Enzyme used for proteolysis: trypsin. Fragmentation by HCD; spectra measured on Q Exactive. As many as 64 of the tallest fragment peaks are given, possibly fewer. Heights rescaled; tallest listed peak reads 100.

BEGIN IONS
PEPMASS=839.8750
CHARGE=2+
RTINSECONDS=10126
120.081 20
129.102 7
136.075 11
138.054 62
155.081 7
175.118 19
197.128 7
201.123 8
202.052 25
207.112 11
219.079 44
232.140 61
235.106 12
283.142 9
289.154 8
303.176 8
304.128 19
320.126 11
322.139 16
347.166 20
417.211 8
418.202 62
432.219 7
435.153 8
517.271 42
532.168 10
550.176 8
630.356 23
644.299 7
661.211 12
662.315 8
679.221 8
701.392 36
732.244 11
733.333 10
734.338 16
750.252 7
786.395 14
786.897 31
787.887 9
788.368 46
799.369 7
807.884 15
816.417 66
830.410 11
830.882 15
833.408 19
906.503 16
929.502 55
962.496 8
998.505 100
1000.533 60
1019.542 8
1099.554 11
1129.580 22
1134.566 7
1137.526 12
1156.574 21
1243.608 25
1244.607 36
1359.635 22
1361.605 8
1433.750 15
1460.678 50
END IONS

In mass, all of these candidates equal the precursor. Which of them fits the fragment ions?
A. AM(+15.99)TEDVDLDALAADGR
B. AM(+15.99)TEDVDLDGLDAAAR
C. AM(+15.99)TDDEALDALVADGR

Final answer: C, AM(+15.99)TDDEALDALVADGR.

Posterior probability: 90%
Fragment ions: 155.081 [b2-CH4SO]; 175.118 [y1]; 219.079 [b2]; 232.140 [y2]; 320.126 [b3]; 347.166 [y3]; 418.202 [y4]; 435.153 [b4]; 517.271 [y5]; 532.168 [b5-H2O]; 550.176 [b5]; 630.356 [y6]; 661.211 [b6-H2O]; 679.221 [b6]; 701.392 [y7]; 732.244 [b7-H2O]; 750.252 [b7]; 807.884 [prec-CH4SO++]; 816.417 [y8]; 830.882 [prec-H2O++]; 929.502 [y9]; 1000.533 [y10]; 1129.580 [y11]; 1244.607 [y12]; 1359.635 [y13]; 1460.678 [y14]